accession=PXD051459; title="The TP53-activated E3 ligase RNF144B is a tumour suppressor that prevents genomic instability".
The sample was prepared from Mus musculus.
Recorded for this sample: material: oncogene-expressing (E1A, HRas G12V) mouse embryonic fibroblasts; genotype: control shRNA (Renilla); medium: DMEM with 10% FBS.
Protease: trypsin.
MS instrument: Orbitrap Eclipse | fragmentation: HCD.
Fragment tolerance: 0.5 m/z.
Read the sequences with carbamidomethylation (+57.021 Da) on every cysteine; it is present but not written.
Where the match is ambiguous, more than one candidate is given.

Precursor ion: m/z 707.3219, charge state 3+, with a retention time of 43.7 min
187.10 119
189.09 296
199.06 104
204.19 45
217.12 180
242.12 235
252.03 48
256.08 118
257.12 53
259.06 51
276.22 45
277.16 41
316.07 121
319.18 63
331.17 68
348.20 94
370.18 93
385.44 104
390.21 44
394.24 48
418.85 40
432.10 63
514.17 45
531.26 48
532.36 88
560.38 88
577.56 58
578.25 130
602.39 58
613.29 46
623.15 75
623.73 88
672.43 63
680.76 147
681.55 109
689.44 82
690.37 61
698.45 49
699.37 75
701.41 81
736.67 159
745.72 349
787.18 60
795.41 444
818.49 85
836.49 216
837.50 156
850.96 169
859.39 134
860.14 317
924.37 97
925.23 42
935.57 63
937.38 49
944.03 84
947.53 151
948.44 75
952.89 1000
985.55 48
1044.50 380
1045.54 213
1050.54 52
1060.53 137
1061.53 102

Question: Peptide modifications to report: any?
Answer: No.

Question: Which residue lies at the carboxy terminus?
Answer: Lysine, symbol K.

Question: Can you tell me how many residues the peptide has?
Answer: It has 19 residues.

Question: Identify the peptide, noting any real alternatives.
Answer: DTGEEVEDGKIEEEGLNEK
Chance of being right: 99%

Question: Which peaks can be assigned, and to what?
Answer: 952.89 = y17++, 745.72 = y13++, 189.09 = a2+, 217.12 = b2+, 947.53 = y8+, 680.76 = y12++, 1060.53 = y9+ or b10+, 859.39 = y15++, 256.08 = b3-H2O+, 199.06 = b2-H2O+, 924.37 = y16++, 623.73 = y11++, 560.38 = y5+, 532.36 = b5+, 818.49 = y7+, 689.44 = y6+, 701.41 = precursor-H2O+++, 948.44 = y8+ isotope, 613.29 = b6-H2O+, 276.22 = y2+, 514.17 = b5-H2O+, 390.21 = y3+

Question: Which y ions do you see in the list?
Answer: y2, y3, y5, y6, y7, y8, y11, y12, y13, y15, y16 and y17.

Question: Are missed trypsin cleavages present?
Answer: The sequence shows 1: after K10.

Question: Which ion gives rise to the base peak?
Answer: m/z 952.89 is y17++: the last 17 residues (GEEVEDGKIEEEGLNEK), charge 2+.

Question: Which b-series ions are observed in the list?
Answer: b2 and b5.